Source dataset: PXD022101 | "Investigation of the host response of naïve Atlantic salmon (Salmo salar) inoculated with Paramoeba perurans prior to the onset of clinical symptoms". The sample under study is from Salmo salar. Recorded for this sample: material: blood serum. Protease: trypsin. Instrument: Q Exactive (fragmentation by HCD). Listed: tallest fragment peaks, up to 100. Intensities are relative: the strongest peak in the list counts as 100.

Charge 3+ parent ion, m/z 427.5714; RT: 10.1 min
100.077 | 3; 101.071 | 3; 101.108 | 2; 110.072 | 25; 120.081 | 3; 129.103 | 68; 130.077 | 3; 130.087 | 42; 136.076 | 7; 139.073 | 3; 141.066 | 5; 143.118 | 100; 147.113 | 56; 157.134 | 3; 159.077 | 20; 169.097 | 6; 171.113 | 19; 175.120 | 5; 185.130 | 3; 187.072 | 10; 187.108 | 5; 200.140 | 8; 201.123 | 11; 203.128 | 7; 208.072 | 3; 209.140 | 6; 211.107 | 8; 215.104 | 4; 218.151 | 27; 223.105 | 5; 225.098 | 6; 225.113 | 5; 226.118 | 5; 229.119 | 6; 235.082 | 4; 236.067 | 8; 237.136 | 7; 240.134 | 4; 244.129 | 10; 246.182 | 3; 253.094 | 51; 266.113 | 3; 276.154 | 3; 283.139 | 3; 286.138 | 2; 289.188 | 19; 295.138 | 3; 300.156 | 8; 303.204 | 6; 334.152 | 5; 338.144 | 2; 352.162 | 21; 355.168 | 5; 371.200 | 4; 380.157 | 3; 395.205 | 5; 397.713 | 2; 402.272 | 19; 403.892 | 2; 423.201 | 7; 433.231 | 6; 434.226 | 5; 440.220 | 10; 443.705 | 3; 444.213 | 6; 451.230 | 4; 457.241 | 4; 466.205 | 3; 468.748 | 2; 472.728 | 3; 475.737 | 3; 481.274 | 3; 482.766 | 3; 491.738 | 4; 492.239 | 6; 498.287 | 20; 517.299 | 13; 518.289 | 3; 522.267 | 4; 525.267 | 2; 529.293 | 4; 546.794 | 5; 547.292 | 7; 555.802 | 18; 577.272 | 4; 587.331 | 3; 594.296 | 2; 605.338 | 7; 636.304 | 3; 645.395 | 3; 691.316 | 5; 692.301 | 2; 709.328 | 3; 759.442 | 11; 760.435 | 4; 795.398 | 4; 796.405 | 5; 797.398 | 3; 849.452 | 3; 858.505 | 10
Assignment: AVDHVNKDIAAK
Est. probability: 99%
Calculated monoisotopic mass: 1279.6884 Da
Intensity explained: 72%
Bonds covered: 11 of 11
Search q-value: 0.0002
Measured neutral mass: 1279.692 Da
Order taken from the database: none
Matched peaks:
101.108	immonium K
110.072	immonium H
129.103	y1-H2O
130.087	y1-NH3
143.118	a2
147.113	y1
157.134	internal IA-CO
171.113	b2
185.130	internal IA
187.108	internal VD-CO
200.140	y2-H2O
201.123	y2-NH3
209.140	internal HV-CO
215.104	internal VD
218.151	y2
225.098	internal DH-CO
229.119	internal DI
237.136	internal HV
244.129	internal KD
253.094	internal DH
286.138	b3
289.188	y3
300.156	internal DIA
352.162	internal VDH
395.205	a4
402.272	y4
403.892	y11+++
423.201	b4
440.220	b8++
451.230	internal VDHV
457.241	internal VNKD
466.205	internal DHVN
498.287	y9++
517.299	y5
522.267	b5
546.794	y10-H2O++
547.292	y10-NH3++
555.802	y10++
605.338	y11++
645.395	y6
759.442	y7
858.505	y8